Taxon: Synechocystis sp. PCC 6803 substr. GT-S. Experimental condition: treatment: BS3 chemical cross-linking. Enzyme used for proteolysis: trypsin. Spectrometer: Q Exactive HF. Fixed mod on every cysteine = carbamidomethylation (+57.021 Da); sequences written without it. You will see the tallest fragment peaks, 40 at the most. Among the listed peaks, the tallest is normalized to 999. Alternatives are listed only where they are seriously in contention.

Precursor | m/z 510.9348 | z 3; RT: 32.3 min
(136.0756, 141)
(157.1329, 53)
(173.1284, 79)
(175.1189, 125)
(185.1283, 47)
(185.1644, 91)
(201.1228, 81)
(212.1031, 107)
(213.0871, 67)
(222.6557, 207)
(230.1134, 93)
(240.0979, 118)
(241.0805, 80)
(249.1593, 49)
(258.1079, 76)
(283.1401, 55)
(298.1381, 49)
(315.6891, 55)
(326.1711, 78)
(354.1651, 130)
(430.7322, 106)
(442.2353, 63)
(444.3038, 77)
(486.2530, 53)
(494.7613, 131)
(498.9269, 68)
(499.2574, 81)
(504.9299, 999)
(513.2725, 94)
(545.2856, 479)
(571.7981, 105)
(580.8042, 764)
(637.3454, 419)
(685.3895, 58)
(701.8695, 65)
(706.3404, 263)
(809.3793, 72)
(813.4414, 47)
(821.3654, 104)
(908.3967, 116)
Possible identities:
- QEIATQTEADLRR - 99%
Mods: none
Molecular formula: C62H107N21O24
Calculated monoisotopic mass: 1529.7798 Da
Error: +1.8 ppm
Matched intensity: 70%
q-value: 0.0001
Species: Synechocystis sp.
Neutral mass: 1529.783 Da
Order not shown by the fragments: T7-E8, A9-D10, L11-R12
What each peak is:
precursor-H2O^3 504.9299
y10^2 580.8042
y9^2 545.2856
y11^2 637.3454
y3^2 222.6557
y8^2 494.7613
b3-NH3 354.1651
y1 175.1189
b2-H2O 240.0979
y7^2 430.7322
y10-H2O^2 571.7981
a2 230.1134
b2-NH3 241.0805
y3 444.3038
b2 258.1079
y12^2 701.8695
y5^2 315.6891
internal-IA-CO 157.1329
y8-NH3^2 486.2530
internal-IA 185.1283